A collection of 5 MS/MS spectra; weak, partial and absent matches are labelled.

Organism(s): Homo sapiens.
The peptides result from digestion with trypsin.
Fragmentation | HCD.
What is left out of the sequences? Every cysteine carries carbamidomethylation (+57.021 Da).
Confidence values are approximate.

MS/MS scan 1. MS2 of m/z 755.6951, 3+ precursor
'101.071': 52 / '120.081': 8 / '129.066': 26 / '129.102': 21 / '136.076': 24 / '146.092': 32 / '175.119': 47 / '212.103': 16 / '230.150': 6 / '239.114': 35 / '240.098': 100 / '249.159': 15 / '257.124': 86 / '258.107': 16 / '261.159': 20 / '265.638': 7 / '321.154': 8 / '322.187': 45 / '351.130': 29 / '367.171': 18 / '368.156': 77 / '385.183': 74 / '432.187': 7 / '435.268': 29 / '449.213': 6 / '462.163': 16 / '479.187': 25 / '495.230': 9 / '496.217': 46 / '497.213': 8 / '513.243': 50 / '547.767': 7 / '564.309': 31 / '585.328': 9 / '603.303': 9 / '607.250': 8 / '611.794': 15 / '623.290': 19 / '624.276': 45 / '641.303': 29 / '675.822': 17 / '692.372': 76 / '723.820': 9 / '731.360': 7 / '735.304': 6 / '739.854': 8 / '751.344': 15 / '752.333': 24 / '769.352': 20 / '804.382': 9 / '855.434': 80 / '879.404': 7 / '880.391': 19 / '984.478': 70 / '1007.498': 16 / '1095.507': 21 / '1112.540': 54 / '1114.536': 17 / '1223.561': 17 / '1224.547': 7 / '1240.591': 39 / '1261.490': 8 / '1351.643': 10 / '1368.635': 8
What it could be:
1. QQQQQQQQQQEYQELFR, high, 99%
Explained peaks:
  240.098 b2-NH3
  257.124 b2
  855.434 y6
  368.156 b3-NH3
  692.372 y5
  385.183 b3
  984.478 y7
  1112.540 y8
  101.071 a1
  513.243 b4
  175.119 y1
  496.217 b4-NH3
  322.187 y2
  624.276 b5-NH3
  1240.591 y9
  239.114 b2-H2O
  564.309 y4
  435.268 y3
  641.303 b5
  136.076 imm Y
  752.333 b6-NH3
  1095.507 y8-NH3
  261.159 internal LF
  769.352 b6
  880.391 b7-NH3
  623.290 b5-H2O
  367.171 b3-H2O
  675.822 y10-H2O++
  1223.561 y9-NH3
  258.107 internal QE
  751.344 b6-H2O
  611.794 y9-H2O++
  1351.643 y10-NH3
  804.382 y12-NH3++
  495.230 b4-H2O
  1368.635 y10
  120.081 imm F
  739.854 y11-H2O++
  547.767 y8-H2O++
  879.404 b7-H2O

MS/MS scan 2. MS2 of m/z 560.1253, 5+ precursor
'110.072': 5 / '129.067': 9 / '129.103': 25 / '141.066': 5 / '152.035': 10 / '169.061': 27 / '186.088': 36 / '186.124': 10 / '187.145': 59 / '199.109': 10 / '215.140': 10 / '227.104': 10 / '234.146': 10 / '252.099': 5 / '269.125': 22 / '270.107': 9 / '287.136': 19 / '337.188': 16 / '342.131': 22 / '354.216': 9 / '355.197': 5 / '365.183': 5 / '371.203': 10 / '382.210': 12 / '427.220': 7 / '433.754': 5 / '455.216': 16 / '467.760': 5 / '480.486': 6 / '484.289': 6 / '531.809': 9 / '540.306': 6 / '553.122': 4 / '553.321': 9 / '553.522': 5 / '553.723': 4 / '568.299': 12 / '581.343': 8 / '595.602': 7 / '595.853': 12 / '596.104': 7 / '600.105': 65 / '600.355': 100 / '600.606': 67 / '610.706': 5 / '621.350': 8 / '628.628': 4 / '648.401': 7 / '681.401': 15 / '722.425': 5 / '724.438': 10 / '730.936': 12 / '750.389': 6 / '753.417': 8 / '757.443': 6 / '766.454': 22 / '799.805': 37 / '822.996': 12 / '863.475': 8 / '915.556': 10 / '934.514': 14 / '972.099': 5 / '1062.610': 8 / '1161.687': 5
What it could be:
1. GQTIPEDILGKIAVSIVKALEHLHSK, high, 99%
Explained peaks:
  187.145 internal TI-CO
  799.805 y22+++
  186.088 b2
  169.061 b2-NH3
  129.103 y1-H2O
  342.131 internal PED
  269.125 b3-H2O
  766.454 y14++
  287.136 b3
  455.216 internal IPED
  681.401 y12++
  934.514 y8
  730.936 y13++
  382.210 b4-H2O
  822.996 y15++
  568.299 internal PEDIL
  371.203 y3
  227.104 internal PE
  215.140 internal TI
  199.109 internal PE-CO
  915.556 y17++
  724.438 y20+++
  186.124 internal GK
  234.146 y2
  270.107 b3-NH3
  531.809 y9++
  753.417 b15-NH3++
  621.350 y5
  863.475 y7
  581.343 y10++
  1062.610 y9
  648.401 y18+++
  750.389 y6
  757.443 y14-H2O++
  484.289 y4
  610.706 y17+++
  467.760 y8++
  1161.687 y10
  972.099 y18++
  110.072 imm H
  722.425 y13-NH3++

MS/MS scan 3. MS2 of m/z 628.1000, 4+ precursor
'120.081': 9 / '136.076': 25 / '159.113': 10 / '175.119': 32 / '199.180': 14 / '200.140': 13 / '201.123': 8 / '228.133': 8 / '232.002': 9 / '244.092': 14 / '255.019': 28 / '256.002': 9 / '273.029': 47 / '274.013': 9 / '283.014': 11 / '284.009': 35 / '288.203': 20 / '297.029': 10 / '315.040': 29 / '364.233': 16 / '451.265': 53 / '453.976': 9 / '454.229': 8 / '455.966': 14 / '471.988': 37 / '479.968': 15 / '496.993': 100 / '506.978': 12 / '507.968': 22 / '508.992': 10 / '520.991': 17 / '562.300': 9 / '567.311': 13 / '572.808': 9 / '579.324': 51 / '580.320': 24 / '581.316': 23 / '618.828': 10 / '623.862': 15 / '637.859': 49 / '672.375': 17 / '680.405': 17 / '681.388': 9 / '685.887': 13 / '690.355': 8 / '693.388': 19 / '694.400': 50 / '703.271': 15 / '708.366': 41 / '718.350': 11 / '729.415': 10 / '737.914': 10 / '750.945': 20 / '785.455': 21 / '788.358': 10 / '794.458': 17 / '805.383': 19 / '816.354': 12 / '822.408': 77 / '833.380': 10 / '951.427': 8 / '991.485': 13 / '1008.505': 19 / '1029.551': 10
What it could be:
1. IIHTDIKPENILLSVNEQYIR at M+1, fairly high, 90%
Explained peaks:
  822.408 y6
  451.265 y3
  579.324 y4
  694.400 b12++
  637.859 b11++
  708.366 y5
  175.119 y1
  136.076 imm Y
  581.316 b10++
  785.455 b14-H2O++
  750.945 b13++
  288.203 y2
  1008.505 y8
  693.388 b6
  805.383 y6-NH3
  794.458 b14++
  364.233 b3
  244.092 internal EN
  199.180 a2
  685.887 b12-NH3++
  200.140 internal NI-CO
  991.485 y8-NH3
  567.311 internal PENIL
  572.808 b10-NH3++
  562.300 b5-H2O
  690.355 y5-H2O
  201.123 internal LS
  228.133 internal NI
  454.229 internal PENI

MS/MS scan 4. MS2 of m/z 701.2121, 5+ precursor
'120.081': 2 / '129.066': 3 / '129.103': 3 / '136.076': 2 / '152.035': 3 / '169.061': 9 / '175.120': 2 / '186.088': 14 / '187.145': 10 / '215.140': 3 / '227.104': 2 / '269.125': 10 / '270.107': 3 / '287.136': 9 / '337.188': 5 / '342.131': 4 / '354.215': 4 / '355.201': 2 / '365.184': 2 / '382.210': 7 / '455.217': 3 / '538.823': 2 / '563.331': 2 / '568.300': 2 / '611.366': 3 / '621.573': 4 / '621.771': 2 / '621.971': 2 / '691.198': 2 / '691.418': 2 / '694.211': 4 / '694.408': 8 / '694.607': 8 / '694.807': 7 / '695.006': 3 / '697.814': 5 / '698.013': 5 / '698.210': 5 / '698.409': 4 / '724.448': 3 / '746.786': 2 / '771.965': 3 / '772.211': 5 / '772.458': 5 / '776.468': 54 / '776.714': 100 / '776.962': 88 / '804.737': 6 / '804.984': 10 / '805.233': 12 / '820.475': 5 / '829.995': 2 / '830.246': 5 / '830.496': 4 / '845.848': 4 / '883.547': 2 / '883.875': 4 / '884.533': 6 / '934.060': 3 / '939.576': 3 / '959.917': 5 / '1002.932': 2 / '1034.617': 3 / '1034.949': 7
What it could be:
1. GQTIPEDILGKIAVSIVKALEHLHSKLSVIHR, fairly high, 90%
Explained peaks:
  186.088 b2
  269.125 b3-H2O
  169.061 b2-NH3
  287.136 b3
  382.210 b4-H2O
  1034.949 y28+++
  884.533 y15++
  697.814 parent-NH3^5
  698.013 parent-NH3^5 isotope
  820.475 y14++
  698.210 parent-NH3^5 2nd isotope
  845.848 y23+++
  883.875 y24+++ isotope
  342.131 internal PED
  354.215 y6-NH3++
  698.409 parent-NH3^5 3rd isotope
  939.576 y8
  455.217 internal IPED
  934.060 y16++
  270.107 b3-NH3
  611.366 y5
  724.448 y6
  538.823 y9++
  883.547 y24+++
  568.300 b11-NH3++
  175.120 y1

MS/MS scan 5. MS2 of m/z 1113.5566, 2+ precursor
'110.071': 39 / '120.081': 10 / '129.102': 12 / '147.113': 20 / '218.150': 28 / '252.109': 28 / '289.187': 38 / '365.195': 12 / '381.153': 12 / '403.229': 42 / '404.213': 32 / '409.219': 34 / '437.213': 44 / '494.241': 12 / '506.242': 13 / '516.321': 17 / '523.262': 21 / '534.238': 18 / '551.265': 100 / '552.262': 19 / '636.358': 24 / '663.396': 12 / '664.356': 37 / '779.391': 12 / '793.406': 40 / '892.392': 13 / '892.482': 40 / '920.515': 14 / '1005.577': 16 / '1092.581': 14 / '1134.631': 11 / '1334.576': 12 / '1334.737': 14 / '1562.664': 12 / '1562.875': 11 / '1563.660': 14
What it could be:
1. LGEHNIEVLEGNEQFIN(deam)AAK, low, 50%
2. LGEHNIEVLEGN(deam)EQFINAAK, very low, 20%
3. LGEHNIEVLEGNEQ(deam)FINAAK, very low, 15%
The site of the modification is ambiguous.
Explained peaks under the best match:
  437.213 b4
  110.071 imm H
  289.187 y3
  409.219 a4
  404.213 y4
  218.150 y2
  252.109 internal HN
  147.113 y1
  365.195 internal HNI
  129.102 y1-H2O
  381.153 internal EHN
  120.081 imm F